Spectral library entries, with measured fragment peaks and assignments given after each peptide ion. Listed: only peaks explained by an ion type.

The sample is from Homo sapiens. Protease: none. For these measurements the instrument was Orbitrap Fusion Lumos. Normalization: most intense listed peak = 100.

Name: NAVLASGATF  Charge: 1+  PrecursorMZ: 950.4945
158.092 10 "a2+";
186.087 32 "b2+";
213.159 7 "int. VL";
216.098 8 "int. ASG";
257.160 14 "a3+";
267.132 14 "y2+";
284.196 7 "int. AVL";
285.155 100 "b3+";
287.134 9 "int. ASGA";
317.145 8 "int. SGAT";
320.160 5 "y3-H2O+";
377.181 6 "y4-H2O+";
398.239 24 "b4+";
441.281 5 "a5+";
452.249 7 "b5-NH3+";
464.213 12 "y5-H2O+";
469.277 9 "b5+";
535.251 8 "y6-H2O+";
648.334 5 "y7-H2O+"
Match confidence: 98%

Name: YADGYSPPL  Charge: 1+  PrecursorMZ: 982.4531
136.076 8 "imm. Y";
157.097 6 "int. SP-CO";
185.092 8 "int. SP";
195.112 3 "int. PP";
207.113 1 "a2+";
229.154 49 "y2+";
235.108 3 "b2+";
251.102 1 "int. YS";
290.112 1 "int. GYS-H2O";
308.124 1 "int. GYS";
326.206 100 "y3+";
336.118 2 "int. DGY";
350.133 2 "b3+";
413.239 4 "y4+"
Match confidence: 95%

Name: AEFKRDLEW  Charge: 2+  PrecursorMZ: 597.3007
120.081 2 "imm. F";
159.091 2 "imm. W";
173.092 4 "a2+";
201.087 4 "b2+";
205.097 4 "y1+";
316.128 3 "y2-H2O+";
718.351 3 "y5+";
747.378 3 "b6+";
846.447 4 "y6+";
860.461 5 "b7+";
961.509 6 "a8+";
971.498 2 "b8-H2O+";
989.504 24 "b8+";
993.514 25 "y7+";
1104.546 2 "y8-H2O+";
1122.554 4 "y8+";
1193.593 100 "prec+"
Match confidence: 99%

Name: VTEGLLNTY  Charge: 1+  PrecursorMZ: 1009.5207
173.128 16 "a2+";
201.123 37 "b2+";
265.118 36 "y2-H2O+";
283.127 35 "y2+";
284.195 26 "int. GLL";
288.118 96 "int. TEG";
300.154 57 "int. EGL";
329.182 17 "int. LNT";
369.176 22 "b4-H2O+";
379.160 51 "y3-H2O+";
387.186 68 "b4+";
401.202 100 "int. TEGL";
472.275 94 "a5+";
482.259 59 "b5-H2O+";
500.270 47 "b5+";
595.342 34 "b6-H2O+"
Match confidence: 99%

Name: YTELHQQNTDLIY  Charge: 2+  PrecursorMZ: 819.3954
136.076 7 "imm. Y";
182.081 4 "y1+";
229.117 2 "int. DL";
237.122 2 "a2+";
265.118 3 "b2+";
295.164 8 "y2+";
507.734 4 "b8++";
607.262 4 "b10-NH3++";
644.303 3 "b5+";
663.804 3 "b11-NH3++";
772.359 4 "b6+";
900.420 7 "b7+";
1014.459 5 "b8+";
1115.510 5 "b9+";
1230.535 100 "b10+";
1315.629 16 "a11+";
1325.611 14 "b11-H2O+";
1326.593 3 "b11-NH3+";
1343.618 63 "b11+";
1438.691 2 "b12-H2O+";
1456.697 2 "b12+"
Match confidence: 99%